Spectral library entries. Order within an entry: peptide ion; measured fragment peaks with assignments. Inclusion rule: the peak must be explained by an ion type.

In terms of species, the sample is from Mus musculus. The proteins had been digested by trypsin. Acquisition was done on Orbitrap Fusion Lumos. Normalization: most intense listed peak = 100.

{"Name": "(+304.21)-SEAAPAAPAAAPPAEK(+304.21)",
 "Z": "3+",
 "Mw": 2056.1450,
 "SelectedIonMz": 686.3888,
 "mz": [240.134,266.150,305.214,311.172,374.730,423.256,451.320,505.278,521.289,580.363,592.326,651.399,663.363,748.452,831.453,845.504,902.488],
 "intensity": [45,12,25,7,15,17,49,9,21,13,23,23,100,32,28,33,53],
 "assignment": ["int AAP","int APP","cleaved tag","int AAPA","y4++","y5++","y1+","int PAAAPP","b2+","y2+","b3+","y3+","b4+","y4+","b6+","y5+","b7+"]}
ID confidence: confident

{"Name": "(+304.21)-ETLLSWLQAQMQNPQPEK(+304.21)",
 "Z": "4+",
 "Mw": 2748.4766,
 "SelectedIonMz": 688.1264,
 "mz": [159.092,200.103,201.123,226.119,242.150,260.106,274.118,305.214,328.162,434.257,451.320,535.305,580.362,630.378,648.389,677.415,761.473,788.446,830.493,848.504,902.525,1006.587,1016.573,1034.582,1147.667,1346.763],
 "intensity": [41,8,4,14,5,5,5,12,4,8,46,12,11,4,37,100,31,4,46,43,14,4,19,9,10,6],
 "assignment": ["imm. W","int QA","int LS","int PQ","int LQ","int QM","int SW","cleaved tag","int QAQ","b1+","y1+","b2+","y2+","b3-H2O+","b3+","y3+","b4+","y4-NH3+","b5-H2O+","b5+","y5+","a6+","y6+","b6+","b7+","b9+"]}
ID confidence: confident

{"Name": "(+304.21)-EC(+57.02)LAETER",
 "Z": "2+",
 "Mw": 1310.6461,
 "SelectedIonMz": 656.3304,
 "mz": [112.087,158.092,175.119,287.135,304.161,305.214,345.159,388.183,405.209,406.262,434.257,474.201,534.251,566.293,594.288,605.288,679.376,707.371,718.371,778.408,861.377,878.402,907.449],
 "intensity": [10,18,100,9,13,16,22,8,42,6,21,8,8,8,45,15,14,23,13,21,6,32,12],
 "assignment": ["imm. R-NH3","y1-NH3+","y1+","y2-NH3+","y2+","cleaved tag","int C(+57.02)LA","y3-NH3+","y3+","a1+","b1+","int C(+57.02)LAE","y4+","a2+","b2+","y5+","a3+","b3+","y6+","b4+","y7-NH3+","y7+","b5+"]}
ID confidence: confident

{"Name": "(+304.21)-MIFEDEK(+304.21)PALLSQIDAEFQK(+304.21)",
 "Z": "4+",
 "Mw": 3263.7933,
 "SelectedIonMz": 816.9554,
 "mz": [120.081,141.102,169.097,201.123,216.098,229.118,245.076,281.679,282.181,305.214,395.265,408.260,436.255,451.320,549.338,561.368,562.352,579.378,610.355,677.379,696.407,726.446,825.449,838.467,855.489,926.527,940.476,1041.551,1069.519,1473.826,1483.811,1501.820,1598.871,1641.912,1669.910,1754.999,1782.994,1896.076,1965.098,1983.109,2093.156,2111.164,2339.274],
 "intensity": [16,3,10,2,6,3,2,3,10,18,2,3,16,46,19,6,15,22,3,4,11,22,8,3,7,4,13,7,8,16,8,100,4,8,38,9,29,13,6,5,3,4,3],
 "assignment": ["imm. F","int PA-CO","int PA","int LS","int SQ","int ID","int ED","y2-NH3++","int PAL","cleaved tag","int PALL","a1+","b1+","y1+","b2+","y2-H2O+","y2-NH3+","y2+","int PALLSQ","int DEK(+304.21)","b3+","y3+","b4+","y4-NH3+","y4+","y5+","b5+","y6+","b6+","a7+","b7-H2O+","b7+","b8+","a9+","b9+","a10+","b10+","b11+","b12-H2O+","b12+","b13-H2O+","b13+","b15+"]}
ID confidence: confident